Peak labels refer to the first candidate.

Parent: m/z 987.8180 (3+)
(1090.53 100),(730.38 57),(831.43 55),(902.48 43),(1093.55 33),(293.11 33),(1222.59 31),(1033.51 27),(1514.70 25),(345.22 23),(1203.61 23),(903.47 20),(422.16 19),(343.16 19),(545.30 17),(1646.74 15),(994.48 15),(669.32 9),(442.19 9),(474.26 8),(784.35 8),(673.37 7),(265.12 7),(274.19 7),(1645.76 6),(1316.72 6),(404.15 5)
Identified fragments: 1090.53 (y11), 730.38 (y7), 831.43 (y8), 902.48 (y9), 1093.55 (b12), 293.11 (int EY), 1222.59 (b13), 1033.51 (y10), 1514.70 (b15), 345.22 (y3), 1203.61 (y12), 422.16 (int EYE), 343.16 (b4), 545.30 (y5), 994.48 (b11), 669.32 (b8), 442.19 (int PTGAD), 474.26 (y4), 784.35 (b9), 673.37 (y6), 265.12 (int EY-CO), 274.19 (y2), 404.15 (int EYE-H2O)
Ranking:
#1 GVADPTGADPLVEYEMLLGMATGQAEAVR - 0.99
Modified residues: none
Molecular formula: C127H205N33O44S2
Mass error: +2.1 ppm
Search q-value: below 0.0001
Order not shown by the fragments: G1-D4, P5-A8, P10-L11, Y14-E15, M16-L17, V28-R29

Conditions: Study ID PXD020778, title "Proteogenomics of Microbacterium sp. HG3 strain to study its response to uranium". Origin (species): Microbacterium sp. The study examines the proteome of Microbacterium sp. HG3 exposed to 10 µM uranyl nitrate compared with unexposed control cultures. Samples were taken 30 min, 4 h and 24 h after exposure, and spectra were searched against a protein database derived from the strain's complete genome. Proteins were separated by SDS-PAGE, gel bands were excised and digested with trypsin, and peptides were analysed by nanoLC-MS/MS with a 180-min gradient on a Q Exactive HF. The proteins underwent trypsin digestion. Note that the instrument was Q Exactive HF.